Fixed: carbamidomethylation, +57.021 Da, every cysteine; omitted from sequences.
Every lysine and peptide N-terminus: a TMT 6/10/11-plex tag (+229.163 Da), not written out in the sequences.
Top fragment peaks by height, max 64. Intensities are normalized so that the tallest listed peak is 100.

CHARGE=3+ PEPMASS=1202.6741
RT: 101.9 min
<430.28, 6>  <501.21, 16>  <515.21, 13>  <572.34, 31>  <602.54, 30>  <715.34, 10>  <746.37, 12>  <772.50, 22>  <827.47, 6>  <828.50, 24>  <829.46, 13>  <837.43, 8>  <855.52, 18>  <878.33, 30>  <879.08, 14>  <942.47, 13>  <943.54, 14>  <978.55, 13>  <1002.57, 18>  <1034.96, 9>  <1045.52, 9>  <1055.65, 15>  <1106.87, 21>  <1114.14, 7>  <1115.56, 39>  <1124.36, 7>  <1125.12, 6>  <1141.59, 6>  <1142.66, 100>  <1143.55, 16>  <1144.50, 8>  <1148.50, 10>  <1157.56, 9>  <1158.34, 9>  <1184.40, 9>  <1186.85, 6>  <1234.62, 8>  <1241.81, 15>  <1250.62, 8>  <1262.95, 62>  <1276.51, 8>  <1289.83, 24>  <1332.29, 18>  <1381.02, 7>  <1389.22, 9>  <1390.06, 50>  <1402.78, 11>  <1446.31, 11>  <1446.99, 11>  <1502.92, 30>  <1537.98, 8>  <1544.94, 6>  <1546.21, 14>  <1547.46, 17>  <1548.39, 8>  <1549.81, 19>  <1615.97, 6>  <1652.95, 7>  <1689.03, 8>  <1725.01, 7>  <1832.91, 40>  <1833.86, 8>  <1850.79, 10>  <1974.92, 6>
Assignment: AVDQSVLLMKPDAELSASSVYN[+0.9840]LLPEK
Confidence: very strong
Modified residues: deamidation on N22
Chemical formula: C153[13C]12H272N33[15N]3O50S
Theoretical neutral mass: 3604.9882 Da
Mass error: +3.4 ppm
Matched intensity: 38%
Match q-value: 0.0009
Protein: Alpha-2-macroglobulin (A2M, P01023)
Position in protein: 599-625
Species: Homo sapiens
Precursor neutral mass: 3605.000 Da
Annotated peaks:
602.54  y3
715.34  y4
828.50  y5
943.54  y6
1276.51  y19++
1389.22  y21++
1546.21  y24++
515.21  b3
942.47  b7
1055.65  b8
1186.85  b9
772.50  b10++
878.33  b12++
978.55  b14++
1034.96  b15++
1114.14  b17++
1157.56  b18++
1250.62  b20++
1332.29  b21++
1390.06  b22++
1446.31  b23++
1502.92  b24++
1615.97  b26++
1241.81  b20-H2O++
1537.98  y12 or y24-NH3++

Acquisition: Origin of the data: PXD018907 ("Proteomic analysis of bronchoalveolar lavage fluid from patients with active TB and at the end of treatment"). Derived from Homo sapiens. Sample details: material: bronchoalveolar lavage fluid supernatant; mixed groups: active TB pretreatment and end of treatment in one TMT set; extract: albumin and IgG depleted, C18 StageTip fractionated peptides; fraction: fraction 7. Peptides were generated by digestion with trypsin. Mass spectrometer: Orbitrap Fusion Lumos. Fragmentation method: CID. MS2 resolution: low (0.5 m/z tolerance).